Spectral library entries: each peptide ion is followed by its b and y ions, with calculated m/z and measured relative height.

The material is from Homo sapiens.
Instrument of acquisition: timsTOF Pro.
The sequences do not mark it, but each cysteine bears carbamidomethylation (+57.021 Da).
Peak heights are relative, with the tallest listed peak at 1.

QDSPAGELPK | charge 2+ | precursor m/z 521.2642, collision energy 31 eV
244.166 (0.595) y(2)
331.125 (0.307) b(3)
543.314 (0.366) y(5)
614.351 (1.000) y(6)
685.279 (0.438) b(7)
711.404 (0.366) y(7)
798.436 (0.150) y(8)
913.463 (0.490) y(9)

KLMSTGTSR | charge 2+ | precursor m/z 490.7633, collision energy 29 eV
242.186 (0.419) b(2)
262.151 (0.690) y(2)
373.227 (0.665) b(3)
521.268 (0.735) y(5)
608.300 (1.000) y(6)
739.340 (0.832) y(7)
806.408 (0.536) b(8)
852.424 (0.478) y(8)

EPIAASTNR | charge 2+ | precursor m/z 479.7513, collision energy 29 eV
390.210 (0.321) y(3)
477.242 (0.053) y(4)
548.279 (0.524) y(5)
619.316 (1.000) y(6)
670.341 (0.380) b(7)
732.400 (0.438) y(7)